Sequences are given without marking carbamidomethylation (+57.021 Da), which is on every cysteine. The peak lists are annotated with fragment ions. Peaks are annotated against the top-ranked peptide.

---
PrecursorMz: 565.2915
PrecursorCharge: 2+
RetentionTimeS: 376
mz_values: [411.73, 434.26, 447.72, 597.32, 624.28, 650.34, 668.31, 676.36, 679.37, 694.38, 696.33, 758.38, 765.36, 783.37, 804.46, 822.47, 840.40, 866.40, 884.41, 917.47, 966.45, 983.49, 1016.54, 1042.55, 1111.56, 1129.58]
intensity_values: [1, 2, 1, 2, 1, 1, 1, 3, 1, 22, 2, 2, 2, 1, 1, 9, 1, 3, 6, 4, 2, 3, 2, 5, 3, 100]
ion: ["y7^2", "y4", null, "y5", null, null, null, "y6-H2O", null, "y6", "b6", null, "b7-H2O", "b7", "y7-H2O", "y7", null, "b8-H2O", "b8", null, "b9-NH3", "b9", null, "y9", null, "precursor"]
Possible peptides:
#1 SGYKPYSTVK (almost certain)
Mods: none
Formula: C52H80N12O16
Precursor error: -11.6 ppm
Intensity explained: 90%
Bond coverage: 8 of 9
From protein: NADH dehydrogenase [ubiquinone] 1 alpha subcomplex subunit (PDIGIT_LOCUS6326, A0A9W4XIW3)
Residues: 115-124
Protein's organism: Periconia digitata

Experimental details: The specimen is from Periconia digitata. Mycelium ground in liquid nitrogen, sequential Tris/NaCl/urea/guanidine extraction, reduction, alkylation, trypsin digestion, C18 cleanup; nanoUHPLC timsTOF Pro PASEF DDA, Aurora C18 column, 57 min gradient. Recorded for this sample: strain: Y3 (CNCM I-4278); material: mycelium. Protein cleavage by trypsin. Analysis was carried out on timsTOF Pro.